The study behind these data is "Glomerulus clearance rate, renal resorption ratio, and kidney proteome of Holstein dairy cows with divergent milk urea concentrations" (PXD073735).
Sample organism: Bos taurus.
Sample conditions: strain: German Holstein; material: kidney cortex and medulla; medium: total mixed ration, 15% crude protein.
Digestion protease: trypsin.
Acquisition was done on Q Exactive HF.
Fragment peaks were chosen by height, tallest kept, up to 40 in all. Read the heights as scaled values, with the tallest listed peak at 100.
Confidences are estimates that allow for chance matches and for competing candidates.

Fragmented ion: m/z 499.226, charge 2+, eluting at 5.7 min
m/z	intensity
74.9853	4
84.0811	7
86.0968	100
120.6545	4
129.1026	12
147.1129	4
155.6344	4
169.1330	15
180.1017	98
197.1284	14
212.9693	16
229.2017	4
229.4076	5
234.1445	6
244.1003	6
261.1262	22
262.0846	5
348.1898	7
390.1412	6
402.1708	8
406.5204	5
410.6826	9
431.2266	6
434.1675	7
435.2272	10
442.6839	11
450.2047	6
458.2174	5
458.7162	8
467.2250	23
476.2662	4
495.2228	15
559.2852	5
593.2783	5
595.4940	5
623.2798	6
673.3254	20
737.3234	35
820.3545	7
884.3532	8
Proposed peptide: LM[Oxidation]NQM[Oxidation]NSK
Confidence in the match: firm
Could also be: none close
Modified residues: oxidation on M2 and oxidation on M5
Share of listed intensity explained: 60%
Bond coverage: 7 of 7
Observed mass: 996.437 Da
Stretches of unproven order: none
Marked peaks:
immonium K-NH3 84.0811
immonium L/I 86.0968
y1-H2O 129.1026
y1 147.1129
b2-CH4SO 197.1284
y2 234.1445
b2 261.1262
internal M[Oxidation]N 262.0846
y3 348.1898
internal M[Oxidation]NQ 390.1412
y7-CH4SO++ 410.6826
y4-CH4SO 431.2266
y7-NH3++ 434.1675
y7++ 442.6839
parent-CH4SO++ 467.2250
y4 495.2228
y5-CH4SO 559.2852
y5 623.2798
y6-CH4SO 673.3254
y6 737.3234
y7 884.3532